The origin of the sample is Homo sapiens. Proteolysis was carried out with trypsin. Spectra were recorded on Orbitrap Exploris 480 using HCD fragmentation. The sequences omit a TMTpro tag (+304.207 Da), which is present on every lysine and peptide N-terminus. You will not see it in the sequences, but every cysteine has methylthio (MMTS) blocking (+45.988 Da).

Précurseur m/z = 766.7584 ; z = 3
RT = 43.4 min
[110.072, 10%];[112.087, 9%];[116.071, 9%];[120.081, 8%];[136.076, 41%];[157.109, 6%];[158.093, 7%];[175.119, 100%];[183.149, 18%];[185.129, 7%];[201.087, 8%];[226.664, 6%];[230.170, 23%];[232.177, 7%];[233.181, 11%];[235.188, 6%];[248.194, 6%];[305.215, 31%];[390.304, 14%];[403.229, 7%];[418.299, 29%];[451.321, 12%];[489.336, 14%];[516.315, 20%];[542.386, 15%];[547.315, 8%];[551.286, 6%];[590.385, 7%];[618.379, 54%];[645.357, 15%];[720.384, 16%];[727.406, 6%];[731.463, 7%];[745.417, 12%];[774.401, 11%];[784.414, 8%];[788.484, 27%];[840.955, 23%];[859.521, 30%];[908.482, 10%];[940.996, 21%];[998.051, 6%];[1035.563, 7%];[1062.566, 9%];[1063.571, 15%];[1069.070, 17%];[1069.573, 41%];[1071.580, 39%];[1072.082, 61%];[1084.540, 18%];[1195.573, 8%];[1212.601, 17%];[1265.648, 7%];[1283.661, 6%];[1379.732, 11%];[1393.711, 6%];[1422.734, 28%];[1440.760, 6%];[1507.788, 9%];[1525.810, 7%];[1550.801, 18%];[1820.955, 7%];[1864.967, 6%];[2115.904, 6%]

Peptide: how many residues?
The peptide has 18 residues.

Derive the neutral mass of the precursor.
It comes to 2297.253 Da, via (m/z − 1.00728) × 3.

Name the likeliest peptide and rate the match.
LAEIGAPIQGNREELVER
Assignment confidence: confident, 99%

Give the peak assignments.
| m/z | ion |
|---|---|
| 112.087 | R-NH3 immonium |
| 157.109 | y1-H2O |
| 158.093 | y1-NH3 |
| 175.119 | y1 |
| 201.087 | AE internal |
| 305.215 | whole tag |
| 390.304 | a1 |
| 403.229 | y3 |
| 418.299 | b1 |
| 489.336 | b2 |
| 516.315 | y4 |
| 551.286 | y9²⁺ |
| 590.385 | a3 |
| 618.379 | b3 |
| 645.357 | y5 |
| 720.384 | y12²⁺ |
| 731.463 | b4 |
| 774.401 | y6 |
| 784.414 | y14²⁺ |
| 788.484 | b5 |
| 840.955 | y15²⁺ |
| 859.521 | b6 |
| 940.996 | y17²⁺ |
| 1084.540 | y9-NH3 |
| 1212.601 | y10-NH3 |
| 1422.734 | y12-NH3 |
| 1550.801 | y14-NH3 |